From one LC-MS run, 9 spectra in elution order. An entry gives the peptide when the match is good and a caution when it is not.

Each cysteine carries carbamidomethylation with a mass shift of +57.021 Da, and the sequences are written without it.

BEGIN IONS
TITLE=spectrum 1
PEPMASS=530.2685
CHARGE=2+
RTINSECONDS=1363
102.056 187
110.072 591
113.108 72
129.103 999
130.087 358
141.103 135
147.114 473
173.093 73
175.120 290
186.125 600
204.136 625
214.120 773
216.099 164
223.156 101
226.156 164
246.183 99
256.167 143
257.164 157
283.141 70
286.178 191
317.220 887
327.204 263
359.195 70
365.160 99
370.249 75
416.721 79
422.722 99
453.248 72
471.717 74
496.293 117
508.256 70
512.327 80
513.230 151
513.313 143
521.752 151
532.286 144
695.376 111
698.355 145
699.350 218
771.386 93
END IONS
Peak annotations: none
Candidate: no confident match

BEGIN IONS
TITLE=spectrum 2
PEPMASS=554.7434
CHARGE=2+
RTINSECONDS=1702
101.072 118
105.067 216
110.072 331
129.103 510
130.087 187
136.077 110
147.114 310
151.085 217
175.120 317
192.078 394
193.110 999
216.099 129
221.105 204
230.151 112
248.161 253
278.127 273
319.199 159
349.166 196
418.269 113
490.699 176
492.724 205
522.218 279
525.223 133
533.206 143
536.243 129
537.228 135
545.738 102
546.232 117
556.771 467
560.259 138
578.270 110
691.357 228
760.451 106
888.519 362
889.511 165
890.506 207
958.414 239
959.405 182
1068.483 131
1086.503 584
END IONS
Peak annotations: none
Candidate: none found

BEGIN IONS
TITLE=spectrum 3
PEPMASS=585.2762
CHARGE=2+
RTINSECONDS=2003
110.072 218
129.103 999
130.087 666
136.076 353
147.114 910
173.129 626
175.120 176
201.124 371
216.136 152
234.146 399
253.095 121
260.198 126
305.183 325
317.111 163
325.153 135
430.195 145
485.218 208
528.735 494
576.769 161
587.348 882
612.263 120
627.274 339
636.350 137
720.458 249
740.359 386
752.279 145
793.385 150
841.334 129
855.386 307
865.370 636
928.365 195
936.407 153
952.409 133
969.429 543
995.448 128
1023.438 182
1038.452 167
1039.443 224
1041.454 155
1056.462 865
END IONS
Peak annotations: none
Candidate: no reliable match

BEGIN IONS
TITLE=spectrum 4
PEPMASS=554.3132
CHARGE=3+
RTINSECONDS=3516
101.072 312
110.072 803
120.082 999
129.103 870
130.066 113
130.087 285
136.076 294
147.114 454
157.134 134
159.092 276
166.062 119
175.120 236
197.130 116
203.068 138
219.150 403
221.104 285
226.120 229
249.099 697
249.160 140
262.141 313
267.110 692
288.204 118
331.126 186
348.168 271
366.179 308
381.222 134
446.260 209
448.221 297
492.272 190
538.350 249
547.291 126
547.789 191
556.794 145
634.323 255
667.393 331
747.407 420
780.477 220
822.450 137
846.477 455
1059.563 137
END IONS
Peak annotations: 147.114 -> y1 +K | 381.222 -> y3 +PH | 1059.563 -> y10 | 129.103 -> y1-H2O | 130.087 -> y1-NH3 | 219.150 -> a2 | 110.072 -> Imm-H | 120.082 -> Imm-F
Candidate: FVINKPANDPLAPHK, tentative, 45%

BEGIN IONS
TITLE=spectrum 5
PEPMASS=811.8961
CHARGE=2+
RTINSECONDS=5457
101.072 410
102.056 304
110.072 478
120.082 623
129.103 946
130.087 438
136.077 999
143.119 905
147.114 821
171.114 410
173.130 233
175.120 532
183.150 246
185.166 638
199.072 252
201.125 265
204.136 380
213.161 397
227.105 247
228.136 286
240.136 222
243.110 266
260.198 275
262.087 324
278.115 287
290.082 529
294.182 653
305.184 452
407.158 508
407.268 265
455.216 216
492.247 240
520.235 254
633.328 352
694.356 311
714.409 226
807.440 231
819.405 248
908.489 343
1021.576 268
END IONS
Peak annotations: 147.114 -> y1 +K | 260.198 -> y2 +L | 714.409 -> y6 | 290.082 -> b2 +CE | 129.103 -> y1-H2O | 130.087 -> y1-NH3 | 262.087 -> a2 | 101.072 -> Imm-Q | 102.056 -> Imm-E | 120.082 -> Imm-F
Candidate: CEFSQGLSPVEELK, fair, 70%

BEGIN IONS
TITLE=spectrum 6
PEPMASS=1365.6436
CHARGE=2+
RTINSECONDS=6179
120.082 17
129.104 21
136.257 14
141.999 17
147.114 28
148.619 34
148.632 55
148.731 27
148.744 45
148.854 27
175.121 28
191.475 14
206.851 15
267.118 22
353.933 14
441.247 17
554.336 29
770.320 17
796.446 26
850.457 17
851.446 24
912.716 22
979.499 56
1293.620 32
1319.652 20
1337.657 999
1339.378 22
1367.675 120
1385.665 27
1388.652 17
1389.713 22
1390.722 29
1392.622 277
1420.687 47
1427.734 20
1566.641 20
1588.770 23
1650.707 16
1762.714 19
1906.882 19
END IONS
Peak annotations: none
Candidate: no confident match

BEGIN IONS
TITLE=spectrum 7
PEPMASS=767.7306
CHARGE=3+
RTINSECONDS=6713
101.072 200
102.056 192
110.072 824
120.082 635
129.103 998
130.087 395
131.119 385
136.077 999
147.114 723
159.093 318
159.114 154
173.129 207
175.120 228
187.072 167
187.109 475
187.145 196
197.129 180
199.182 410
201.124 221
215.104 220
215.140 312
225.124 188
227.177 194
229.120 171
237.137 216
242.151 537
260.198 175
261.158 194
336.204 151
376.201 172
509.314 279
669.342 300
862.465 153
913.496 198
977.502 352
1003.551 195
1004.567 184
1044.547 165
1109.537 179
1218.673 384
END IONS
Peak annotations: none
Candidate: no reliable match

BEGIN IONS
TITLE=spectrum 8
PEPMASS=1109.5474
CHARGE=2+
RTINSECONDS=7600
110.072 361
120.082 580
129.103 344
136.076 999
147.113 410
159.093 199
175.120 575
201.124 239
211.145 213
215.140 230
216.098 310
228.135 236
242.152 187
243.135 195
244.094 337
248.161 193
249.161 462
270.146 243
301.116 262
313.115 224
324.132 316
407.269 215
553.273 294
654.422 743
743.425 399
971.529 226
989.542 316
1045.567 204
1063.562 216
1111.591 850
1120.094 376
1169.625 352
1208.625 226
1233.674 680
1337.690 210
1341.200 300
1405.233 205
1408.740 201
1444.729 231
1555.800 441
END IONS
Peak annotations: 147.113 -> y1 +K | 248.161 -> y2 +T | 654.422 -> y6 | 1045.567 -> y9 +EDF | 1208.625 -> y10 +Y | 1408.740 -> y12 +TV | 129.103 -> y1-H2O | 270.146 -> b3-H2O | 407.269 -> internal-PPIV | 120.082 -> Imm-F | 136.076 -> Imm-Y
Candidate: TSVNGMGYTVYEDFPPIVTK, good, 90%
PTMs: none

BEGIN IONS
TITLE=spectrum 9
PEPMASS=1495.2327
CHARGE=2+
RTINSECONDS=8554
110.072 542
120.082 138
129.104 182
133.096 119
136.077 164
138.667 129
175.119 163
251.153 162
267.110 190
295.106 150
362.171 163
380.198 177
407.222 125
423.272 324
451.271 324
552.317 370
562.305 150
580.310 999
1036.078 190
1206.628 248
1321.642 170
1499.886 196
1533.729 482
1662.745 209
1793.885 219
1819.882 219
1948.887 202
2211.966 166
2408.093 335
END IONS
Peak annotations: none
Candidate: no confident match

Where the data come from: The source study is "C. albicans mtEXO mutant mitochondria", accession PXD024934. The sample was prepared from Candida albicans. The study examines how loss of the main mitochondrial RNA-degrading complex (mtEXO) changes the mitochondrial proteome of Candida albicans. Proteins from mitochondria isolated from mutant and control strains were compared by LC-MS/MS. Experimental condition: material: isolated mitochondria; extract: FASP trypsin digest. Proteolysis: trypsin. MS2 spectra: HCD, acquired on LTQ Orbitrap Elite.